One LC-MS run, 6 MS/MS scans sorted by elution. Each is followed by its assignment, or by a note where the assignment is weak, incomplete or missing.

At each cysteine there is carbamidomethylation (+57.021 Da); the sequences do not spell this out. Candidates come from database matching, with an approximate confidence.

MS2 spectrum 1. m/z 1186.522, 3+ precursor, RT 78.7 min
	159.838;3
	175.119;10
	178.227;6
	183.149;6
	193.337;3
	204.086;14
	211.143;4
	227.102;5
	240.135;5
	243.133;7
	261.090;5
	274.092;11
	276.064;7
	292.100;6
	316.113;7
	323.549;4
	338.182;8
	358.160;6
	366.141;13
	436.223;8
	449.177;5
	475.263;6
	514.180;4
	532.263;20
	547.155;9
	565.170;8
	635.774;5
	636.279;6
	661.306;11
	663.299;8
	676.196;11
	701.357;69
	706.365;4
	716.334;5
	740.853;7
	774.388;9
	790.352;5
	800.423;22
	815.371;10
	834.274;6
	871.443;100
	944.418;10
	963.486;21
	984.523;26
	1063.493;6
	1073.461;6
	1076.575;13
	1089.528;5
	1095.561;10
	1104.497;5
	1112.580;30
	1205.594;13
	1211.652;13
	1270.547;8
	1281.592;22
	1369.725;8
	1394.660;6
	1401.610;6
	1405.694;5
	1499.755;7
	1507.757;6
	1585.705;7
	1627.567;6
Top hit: LEDAEKEEEQS(ph)MLAMEDEGTVQLPLEGHYR as its M+1 isotope
Assignment confidence: 99%
Matched intensity: 48%
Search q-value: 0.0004
Taxon: Mus musculus
Marked peaks:
	159.838;3 <?>
	175.119;10 <y1>
	178.227;6 <?>
	183.149;6 <int. LP-CO>
	193.337;3 <?>
	204.086;14 <?>
	211.143;4 <int. LP>
	227.102;5 <?>
	240.135;5 <?>
	243.133;7 <b2>
	261.090;5 <int. ME>
	274.092;11 <?>
	276.064;7 <?>
	292.100;6 <?>
	316.113;7 <int. EDA>
	323.549;4 <?>
	338.182;8 <y2>
	358.160;6 <b3>
	366.141;13 <?>
	436.223;8 <y7++>
	449.177;5 <?>
	475.263;6 <?>
	514.180;4 <?>
	532.263;20 <y4>
	547.155;9 <?>
	565.170;8 <?>
	635.774;5 <b11-H3PO4++>
	636.279;6 <b11-H3PO4++ isotope>
	661.306;11 <y5>
	663.299;8 <?>
	676.196;11 <?>
	701.357;69 <?>
	706.365;4 <?>
	716.334;5 <?>
	740.853;7 <?>
	774.388;9 <y6>
	790.352;5 <?>
	800.423;22 <?>
	815.371;10 <b7>
	834.274;6 <?>
	871.443;100 <y7>
	944.418;10 <b8>
	963.486;21 <?>
	984.523;26 <y8>
	1063.493;6 <?>
	1073.461;6 <b9>
	1076.575;13 <?>
	1089.528;5 <?>
	1095.561;10 <y9-NH3>
	1104.497;5 <?>
	1112.580;30 <y9>
	1205.594;13 <?>
	1211.652;13 <y10>
	1270.547;8 <b11-H3PO4>
	1281.592;22 <?>
	1369.725;8 <y12>
	1394.660;6 <?>
	1401.610;6 <?>
	1405.694;5 <?>
	1499.755;7 <?>
	1507.757;6 <?>
	1585.705;7 <b14-H3PO4>
	1627.567;6 <?>

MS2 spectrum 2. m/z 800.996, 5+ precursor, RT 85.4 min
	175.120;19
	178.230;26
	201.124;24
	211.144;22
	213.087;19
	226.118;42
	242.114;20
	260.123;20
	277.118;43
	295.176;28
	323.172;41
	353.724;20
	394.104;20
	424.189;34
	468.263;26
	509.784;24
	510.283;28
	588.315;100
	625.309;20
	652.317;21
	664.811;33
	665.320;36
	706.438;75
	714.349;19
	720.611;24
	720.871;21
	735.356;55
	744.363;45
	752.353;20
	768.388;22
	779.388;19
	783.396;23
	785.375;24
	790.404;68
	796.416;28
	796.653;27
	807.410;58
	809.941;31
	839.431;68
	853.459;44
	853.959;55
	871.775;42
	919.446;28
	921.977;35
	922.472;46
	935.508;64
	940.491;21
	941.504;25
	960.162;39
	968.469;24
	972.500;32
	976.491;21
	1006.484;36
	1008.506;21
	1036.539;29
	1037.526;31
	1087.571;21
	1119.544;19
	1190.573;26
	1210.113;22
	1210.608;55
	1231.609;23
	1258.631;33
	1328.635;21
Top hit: IPQEPRPSPEGDPSPPPPPTPMSALVPDT(ph)PPDTPPALK as its M+1 isotope
Assignment confidence: 55%
Marked peaks:
	175.120;19 <?>
	178.230;26 <?>
	201.124;24 <?>
	211.144;22 <b2>
	213.087;19 <?>
	226.118;42 <?>
	242.114;20 <?>
	260.123;20 <?>
	277.118;43 <?>
	295.176;28 <?>
	323.172;41 <?>
	353.724;20 <?>
	394.104;20 <?>
	424.189;34 <?>
	468.263;26 <y9++>
	509.784;24 <y10-H3PO4++>
	510.283;28 <y10-H3PO4++ isotope>
	588.315;100 <?>
	625.309;20 <?>
	652.317;21 <b12++>
	664.811;33 <y12++>
	665.320;36 <?>
	706.438;75 <?>
	714.349;19 <y13++>
	720.611;24 <?>
	720.871;21 <?>
	735.356;55 <b14-H2O++>
	744.363;45 <b14++>
	752.353;20 <?>
	768.388;22 <?>
	779.388;19 <?>
	783.396;23 <?>
	785.375;24 <?>
	790.404;68 <?>
	796.416;28 <?>
	796.653;27 <?>
	807.410;58 <?>
	809.941;31 <?>
	839.431;68 <?>
	853.459;44 <?>
	853.959;55 <?>
	871.775;42 <?>
	919.446;28 <?>
	921.977;35 <?>
	922.472;46 <?>
	935.508;64 <y9>
	940.491;21 <?>
	941.504;25 <?>
	960.162;39 <?>
	968.469;24 <?>
	972.500;32 <?>
	976.491;21 <?>
	1006.484;36 <?>
	1008.506;21 <?>
	1036.539;29 <?>
	1037.526;31 <b20++>
	1087.571;21 <?>
	1119.544;19 <?>
	1190.573;26 <?>
	1210.113;22 <?>
	1210.608;55 <?>
	1231.609;23 <?>
	1258.631;33 <?>
	1328.635;21 <y12>

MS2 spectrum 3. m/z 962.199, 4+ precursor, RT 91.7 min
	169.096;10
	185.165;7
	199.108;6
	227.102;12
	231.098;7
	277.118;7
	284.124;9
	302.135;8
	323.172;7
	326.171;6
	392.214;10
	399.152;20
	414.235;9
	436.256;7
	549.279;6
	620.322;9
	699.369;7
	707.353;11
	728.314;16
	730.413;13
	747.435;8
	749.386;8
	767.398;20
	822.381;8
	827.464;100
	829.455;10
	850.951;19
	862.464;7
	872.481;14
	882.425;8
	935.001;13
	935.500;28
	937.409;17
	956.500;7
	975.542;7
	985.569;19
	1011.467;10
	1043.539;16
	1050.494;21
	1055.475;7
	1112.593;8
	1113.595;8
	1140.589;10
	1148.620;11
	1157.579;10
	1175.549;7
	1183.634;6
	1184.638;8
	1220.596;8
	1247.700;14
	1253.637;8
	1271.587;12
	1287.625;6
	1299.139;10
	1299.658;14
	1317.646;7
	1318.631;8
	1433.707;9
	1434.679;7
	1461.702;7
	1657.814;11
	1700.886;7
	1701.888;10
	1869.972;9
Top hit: LAS(ph)PS(ph)GSTSSGLEVVAPEVTSAPVSGPGILDDSATICR as its M+1 isotope
Assignment confidence: 10%
Competing matches: LAS(ph)PSGS(ph)TSSGLEVVAPEVTSAPVSGPGILDDSATICR as its M+1 isotope - 10%; LAS(ph)PSGSTS(ph)SGLEVVAPEVTSAPVSGPGILDDSATICR as its M+1 isotope - 10%; LAS(ph)PSGSTSS(ph)GLEVVAPEVTSAPVSGPGILDDSATICR as its M+1 isotope - 10%
Marked peaks, assuming the first:
	169.096;10 <?>
	185.165;7 <?>
	199.108;6 <?>
	227.102;12 <?>
	231.098;7 <?>
	277.118;7 <?>
	284.124;9 <?>
	302.135;8 <?>
	323.172;7 <?>
	326.171;6 <?>
	392.214;10 <?>
	399.152;20 <?>
	414.235;9 <?>
	436.256;7 <?>
	549.279;6 <y4>
	620.322;9 <y5>
	699.369;7 <?>
	707.353;11 <y6>
	728.314;16 <?>
	730.413;13 <?>
	747.435;8 <?>
	749.386;8 <?>
	767.398;20 <?>
	822.381;8 <y7>
	827.464;100 <?>
	829.455;10 <?>
	850.951;19 <?>
	862.464;7 <?>
	872.481;14 <?>
	882.425;8 <?>
	935.001;13 <?>
	935.500;28 <?>
	937.409;17 <y8>
	956.500;7 <?>
	975.542;7 <?>
	985.569;19 <?>
	1011.467;10 <?>
	1043.539;16 <?>
	1050.494;21 <y9>
	1055.475;7 <?>
	1112.593;8 <?>
	1113.595;8 <?>
	1140.589;10 <?>
	1148.620;11 <?>
	1157.579;10 <?>
	1175.549;7 <?>
	1183.634;6 <?>
	1184.638;8 <?>
	1220.596;8 <y11>
	1247.700;14 <?>
	1253.637;8 <?>
	1271.587;12 <?>
	1287.625;6 <?>
	1299.139;10 <?>
	1299.658;14 <y12-H2O>
	1317.646;7 <y12>
	1318.631;8 <?>
	1433.707;9 <?>
	1434.679;7 <?>
	1461.702;7 <y14>
	1657.814;11 <y16>
	1700.886;7 <?>
	1701.888;10 <?>
	1869.972;9 <?>

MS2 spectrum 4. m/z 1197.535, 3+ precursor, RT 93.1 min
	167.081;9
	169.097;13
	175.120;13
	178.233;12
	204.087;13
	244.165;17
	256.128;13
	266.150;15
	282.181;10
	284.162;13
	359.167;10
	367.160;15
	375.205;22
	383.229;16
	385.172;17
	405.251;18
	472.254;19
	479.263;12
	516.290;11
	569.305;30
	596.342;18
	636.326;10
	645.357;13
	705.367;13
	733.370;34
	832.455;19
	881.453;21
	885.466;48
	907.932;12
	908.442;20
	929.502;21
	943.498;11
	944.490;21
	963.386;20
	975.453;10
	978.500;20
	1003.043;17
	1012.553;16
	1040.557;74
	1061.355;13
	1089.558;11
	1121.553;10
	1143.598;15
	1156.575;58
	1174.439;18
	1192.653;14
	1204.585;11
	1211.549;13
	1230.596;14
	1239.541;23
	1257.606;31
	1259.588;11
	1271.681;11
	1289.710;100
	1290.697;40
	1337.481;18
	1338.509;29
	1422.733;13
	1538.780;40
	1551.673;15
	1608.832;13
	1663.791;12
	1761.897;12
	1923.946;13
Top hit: RSDS(ph)YQEDIYPMTPGTEPALTPDEWLGGINR as its M+2 isotope
Assignment confidence: 75%
Competing matches: RSDSY(ph)QEDIYPMTPGTEPALTPDEWLGGINR as its M+2 isotope - 5%; RS(ph)DSYQEDIYPMTPGTEPALTPDEWLGGINR as its M+2 isotope - 5%
Taxon: Mus musculus
Marked peaks, assuming the first:
	167.081;9 <?>
	169.097;13 <?>
	175.120;13 <y1>
	178.233;12 <?>
	204.087;13 <?>
	244.165;17 <?>
	256.128;13 <int. TPG>
	266.150;15 <?>
	282.181;10 <int. PAL>
	284.162;13 <?>
	359.167;10 <b3>
	367.160;15 <?>
	375.205;22 <?>
	383.229;16 <int. PALT>
	385.172;17 <int. PGTE>
	405.251;18 <?>
	472.254;19 <?>
	479.263;12 <?>
	516.290;11 <y5>
	569.305;30 <?>
	596.342;18 <?>
	636.326;10 <?>
	645.357;13 <?>
	705.367;13 <?>
	733.370;34 <?>
	832.455;19 <?>
	881.453;21 <?>
	885.466;48 <?>
	907.932;12 <?>
	908.442;20 <?>
	929.502;21 <?>
	943.498;11 <?>
	944.490;21 <y8>
	963.386;20 <b8-H3PO4>
	975.453;10 <?>
	978.500;20 <?>
	1003.043;17 <?>
	1012.553;16 <?>
	1040.557;74 <?>
	1061.355;13 <b8>
	1089.558;11 <?>
	1121.553;10 <?>
	1143.598;15 <?>
	1156.575;58 <y10>
	1174.439;18 <b9>
	1192.653;14 <?>
	1204.585;11 <?>
	1211.549;13 <?>
	1230.596;14 <?>
	1239.541;23 <b10-H3PO4>
	1257.606;31 <y11>
	1259.588;11 <?>
	1271.681;11 <?>
	1289.710;100 <?>
	1290.697;40 <?>
	1337.481;18 <b10>
	1338.509;29 <?>
	1422.733;13 <?>
	1538.780;40 <y14>
	1551.673;15 <?>
	1608.832;13 <?>
	1663.791;12 <?>
	1761.897;12 <?>
	1923.946;13 <?>

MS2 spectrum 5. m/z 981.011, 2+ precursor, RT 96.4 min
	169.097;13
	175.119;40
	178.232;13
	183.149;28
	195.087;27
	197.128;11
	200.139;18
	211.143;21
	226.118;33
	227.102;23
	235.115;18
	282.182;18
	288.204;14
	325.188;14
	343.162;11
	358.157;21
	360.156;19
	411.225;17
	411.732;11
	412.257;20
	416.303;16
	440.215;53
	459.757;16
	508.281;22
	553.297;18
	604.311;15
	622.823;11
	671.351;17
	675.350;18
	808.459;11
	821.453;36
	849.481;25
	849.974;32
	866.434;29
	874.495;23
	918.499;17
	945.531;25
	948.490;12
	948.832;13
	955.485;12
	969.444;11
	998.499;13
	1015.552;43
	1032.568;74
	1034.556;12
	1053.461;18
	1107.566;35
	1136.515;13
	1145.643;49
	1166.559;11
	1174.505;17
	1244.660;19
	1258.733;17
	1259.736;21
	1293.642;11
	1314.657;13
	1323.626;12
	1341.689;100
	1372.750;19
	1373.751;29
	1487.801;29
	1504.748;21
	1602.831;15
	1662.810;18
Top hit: DFPLNDLLSATELDKIR as its M+1 isotope
Assignment confidence: 50%
Competing matches: DFPLN(deam)DLLSATELDKIR - 20%
Marked peaks, assuming the first:
	169.097;13 <?>
	175.119;40 <y1>
	178.232;13 <?>
	183.149;28 <?>
	195.087;27 <?>
	197.128;11 <?>
	200.139;18 <?>
	211.143;21 <?>
	226.118;33 <?>
	227.102;23 <?>
	235.115;18 <?>
	282.182;18 <?>
	288.204;14 <y2>
	325.188;14 <int. PLN>
	343.162;11 <int. LND>
	358.157;21 <int. ELD>
	360.156;19 <b3>
	411.225;17 <?>
	411.732;11 <?>
	412.257;20 <?>
	416.303;16 <y3>
	440.215;53 <int. PLND>
	459.757;16 <?>
	508.281;22 <y9-NH3++>
	553.297;18 <int. PLNDL>
	604.311;15 <?>
	622.823;11 <?>
	671.351;17 <?>
	675.350;18 <?>
	808.459;11 <?>
	821.453;36 <?>
	849.481;25 <y15++>
	849.974;32 <?>
	866.434;29 <?>
	874.495;23 <y7>
	918.499;17 <?>
	945.531;25 <y8>
	948.490;12 <?>
	948.832;13 <?>
	955.485;12 <?>
	969.444;11 <?>
	998.499;13 <b9-NH3>
	1015.552;43 <y9-NH3>
	1032.568;74 <y9>
	1034.556;12 <?>
	1053.461;18 <?>
	1107.566;35 <?>
	1136.515;13 <?>
	1145.643;49 <y10>
	1166.559;11 <?>
	1174.505;17 <?>
	1244.660;19 <?>
	1258.733;17 <y11>
	1259.736;21 <y11 isotope>
	1293.642;11 <?>
	1314.657;13 <?>
	1323.626;12 <?>
	1341.689;100 <?>
	1372.750;19 <?>
	1373.751;29 <y12>
	1487.801;29 <y13>
	1504.748;21 <?>
	1602.831;15 <?>
	1662.810;18 <?>

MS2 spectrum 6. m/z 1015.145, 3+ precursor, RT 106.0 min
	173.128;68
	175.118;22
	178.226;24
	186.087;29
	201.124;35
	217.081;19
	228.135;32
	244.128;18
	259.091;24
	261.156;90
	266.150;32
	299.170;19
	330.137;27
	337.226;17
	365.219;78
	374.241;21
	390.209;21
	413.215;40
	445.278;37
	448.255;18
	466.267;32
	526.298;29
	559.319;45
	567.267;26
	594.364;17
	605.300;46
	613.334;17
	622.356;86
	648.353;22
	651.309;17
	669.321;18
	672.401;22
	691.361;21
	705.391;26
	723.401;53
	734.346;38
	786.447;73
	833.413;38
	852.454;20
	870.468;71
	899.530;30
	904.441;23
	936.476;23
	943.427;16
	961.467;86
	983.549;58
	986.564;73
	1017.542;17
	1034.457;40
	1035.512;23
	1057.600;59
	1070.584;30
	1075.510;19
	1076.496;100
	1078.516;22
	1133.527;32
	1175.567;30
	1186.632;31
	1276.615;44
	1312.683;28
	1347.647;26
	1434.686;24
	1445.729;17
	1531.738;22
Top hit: SPSQS(ph)SLPAVVVETFSATVN(deam)GAVEGSAGTGR
Assignment confidence: 90%
Matched intensity: 29%
Taxon: Mus musculus
Marked peaks:
	173.128;68 <?>
	175.118;22 <y1>
	178.226;24 <?>
	186.087;29 <?>
	201.124;35 <?>
	217.081;19 <?>
	228.135;32 <int. GAV>
	244.128;18 <a3>
	259.091;24 <?>
	261.156;90 <?>
	266.150;32 <?>
	299.170;19 <?>
	330.137;27 <?>
	337.226;17 <?>
	365.219;78 <?>
	374.241;21 <?>
	390.209;21 <y4>
	413.215;40 <?>
	445.278;37 <?>
	448.255;18 <?>
	466.267;32 <?>
	526.298;29 <?>
	559.319;45 <?>
	567.267;26 <?>
	594.364;17 <?>
	605.300;46 <y7>
	613.334;17 <?>
	622.356;86 <?>
	648.353;22 <?>
	651.309;17 <?>
	669.321;18 <b7-H3PO4>
	672.401;22 <?>
	691.361;21 <?>
	705.391;26 <?>
	723.401;53 <?>
	734.346;38 <y8>
	786.447;73 <?>
	833.413;38 <y9>
	852.454;20 <?>
	870.468;71 <?>
	899.530;30 <?>
	904.441;23 <y10>
	936.476;23 <b10-H3PO4>
	943.427;16 <?>
	961.467;86 <y11>
	983.549;58 <?>
	986.564;73 <?>
	1017.542;17 <?>
	1034.457;40 <b10>
	1035.512;23 <?>
	1057.600;59 <?>
	1070.584;30 <?>
	1075.510;19 <?>
	1076.496;100 <y12>
	1078.516;22 <?>
	1133.527;32 <b11>
	1175.567;30 <y13>
	1186.632;31 <?>
	1276.615;44 <y14>
	1312.683;28 <?>
	1347.647;26 <y15>
	1434.686;24 <y16>
	1445.729;17 <?>
	1531.738;22 <?>

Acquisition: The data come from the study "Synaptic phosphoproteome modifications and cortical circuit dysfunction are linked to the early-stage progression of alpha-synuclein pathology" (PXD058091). The specimen is from Mus musculus. Conditions of this sample: strain: C57; material: sensorimotor cortex homogenate; treatment: alpha-synuclein preformed fibrils; time: 3 months post-injection; extract: phosphopeptide enrichment (PolyMAC). The proteins underwent trypsin digestion. Fragmentation by HCD; spectra measured on Orbitrap Fusion Lumos.